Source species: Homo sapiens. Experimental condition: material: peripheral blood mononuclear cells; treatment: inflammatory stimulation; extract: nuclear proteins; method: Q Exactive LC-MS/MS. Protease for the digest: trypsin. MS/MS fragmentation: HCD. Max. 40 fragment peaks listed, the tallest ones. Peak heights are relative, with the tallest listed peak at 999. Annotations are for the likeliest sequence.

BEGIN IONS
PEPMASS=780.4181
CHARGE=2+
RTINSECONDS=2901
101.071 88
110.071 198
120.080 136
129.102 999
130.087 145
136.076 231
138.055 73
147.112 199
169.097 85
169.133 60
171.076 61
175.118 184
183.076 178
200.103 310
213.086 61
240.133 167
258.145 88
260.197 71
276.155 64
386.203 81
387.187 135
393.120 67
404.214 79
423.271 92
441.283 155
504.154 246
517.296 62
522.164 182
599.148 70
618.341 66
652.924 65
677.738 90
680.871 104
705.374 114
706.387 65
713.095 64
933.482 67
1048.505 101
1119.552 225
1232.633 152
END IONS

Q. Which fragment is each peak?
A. 147.112 y1 +K, 276.155 y2 +E, 404.214 y3 +Q, 517.296 y4 +L, 618.341 y5 +T, 705.374 y6 +S, 933.482 y8 +DL, 1048.505 y9 +D, 1119.552 y10 +A, 1232.633 y11 +L, 680.871 y12^2+ +K, 200.103 b2 +AQ, 441.283 b4 +KL, 129.102 y1-H2O, 130.087 y1-NH3, 258.145 y2-H2O, 386.203 y3-H2O, 387.187 y3-NH3, 183.076 b2-NH3, 423.271 b4-H2O, 101.071 Imm-Q

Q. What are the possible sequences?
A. {"AQKLADDLSTLQEK": "99%"}

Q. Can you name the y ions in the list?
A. y1, y2, y3, y4, y5, y6, y8, y9, y10, y11 and y12.

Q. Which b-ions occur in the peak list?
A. b2 and b4.